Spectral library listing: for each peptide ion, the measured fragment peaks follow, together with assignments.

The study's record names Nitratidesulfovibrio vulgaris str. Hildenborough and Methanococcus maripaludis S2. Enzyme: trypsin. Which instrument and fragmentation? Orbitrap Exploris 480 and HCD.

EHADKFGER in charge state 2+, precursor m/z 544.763
101.072 = 3,
110.072 = 7 [H immonium],
129.068 = 4,
129.103 = 21,
130.087 = 4,
147.113 = 17,
158.094 = 4 [y1-NH3],
166.062 = 3,
167.020 = 100,
171.115 = 3,
175.120 = 32 [y1],
185.094 = 3,
186.126 = 6,
198.994 = 7,
201.126 = 3,
216.138 = 3,
221.105 = 12,
239.116 = 5 [a2],
242.037 = 8,
244.168 = 3,
248.108 = 4,
249.099 = 31 [b2-H2O],
250.083 = 4,
259.142 = 14,
261.158 = 4,
267.110 = 24 [b2],
313.188 = 4,
320.138 = 7 [b3-H2O],
331.199 = 56,
331.246 = 3,
338.149 = 8 [b3],
358.157 = 4,
358.212 = 7,
359.244 = 5,
361.186 = 7 [y3],
371.236 = 4,
376.169 = 4,
411.709 = 3 [y7^2],
416.137 = 29,
428.720 = 8,
429.218 = 14,
435.168 = 9 [b4-H2O],
451.750 = 3,
480.241 = 36 [y8^2],
487.176 = 4,
508.252 = 13 [y4],
509.164 = 4,
526.757 = 8,
527.238 = 17,
527.335 = 7,
528.320 = 16,
535.282 = 4,
535.757 = 77 [precursor-H2O^2],
535.856 = 3,
636.349 = 22 [y5],
674.394 = 5,
739.394 = 3,
751.377 = 27 [y6],
803.444 = 9,
804.417 = 3,
805.400 = 3,
822.414 = 56 [y7],
896.402 = 3,
902.506 = 8
Chance of being right: 0.99